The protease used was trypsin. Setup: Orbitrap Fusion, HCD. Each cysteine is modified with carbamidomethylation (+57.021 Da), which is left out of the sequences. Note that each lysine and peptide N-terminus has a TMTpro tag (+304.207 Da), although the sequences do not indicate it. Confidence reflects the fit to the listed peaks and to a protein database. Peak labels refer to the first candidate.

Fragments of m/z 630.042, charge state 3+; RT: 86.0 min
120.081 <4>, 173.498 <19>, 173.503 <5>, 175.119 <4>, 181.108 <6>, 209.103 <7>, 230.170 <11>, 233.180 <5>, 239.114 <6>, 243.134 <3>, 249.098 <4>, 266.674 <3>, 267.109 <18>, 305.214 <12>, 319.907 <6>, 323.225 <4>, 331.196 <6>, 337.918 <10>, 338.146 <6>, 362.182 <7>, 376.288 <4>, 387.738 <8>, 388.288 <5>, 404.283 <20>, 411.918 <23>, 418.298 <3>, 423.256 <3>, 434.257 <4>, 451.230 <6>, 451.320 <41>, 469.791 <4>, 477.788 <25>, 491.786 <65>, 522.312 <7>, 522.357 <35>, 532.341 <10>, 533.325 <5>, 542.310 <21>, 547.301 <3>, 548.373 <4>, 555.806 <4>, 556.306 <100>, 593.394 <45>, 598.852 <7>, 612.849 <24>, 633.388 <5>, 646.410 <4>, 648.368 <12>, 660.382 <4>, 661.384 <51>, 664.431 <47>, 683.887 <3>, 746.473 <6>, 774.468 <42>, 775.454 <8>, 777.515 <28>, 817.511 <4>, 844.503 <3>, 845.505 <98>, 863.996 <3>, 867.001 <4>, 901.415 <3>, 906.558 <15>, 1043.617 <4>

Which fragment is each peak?
451.32: y1 +K; 522.36: y2 +A; 593.39: y3 +A; 664.43: y4 +A; 777.52: y5 +L; 906.56: y6 +E; 1043.62: y7 +H; 522.31: y7(2+); 404.28: b1 +V; 532.34: b2 +Q; 661.38: b3 +E; 774.47: b4 +L; 845.51: b5 +A; 491.79: b6(2+) +H; 556.31: b7(2+) +E; 612.85: b8(2+) +L; 648.37: b9(2+) +A; 683.89: b10(2+) +A; 547.30: b7-H2O(2+); 376.29: a1; 633.39: a3; 746.47: a4; 817.51: a5; 181.11: internal AH-CO; 209.10: internal AH; 239.11: internal HE-CO; 243.13: internal EL; 249.10: internal HE-H2O; 267.11: internal HE; 338.15: internal AHE; 451.23: internal ELAH; 305.21: intact tag

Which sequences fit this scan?
VQELAHELAAAK - confident

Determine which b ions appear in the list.
b1, b2, b3, b4, b5, b6, b7, b8, b9 and b10.

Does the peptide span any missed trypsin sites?
There are none.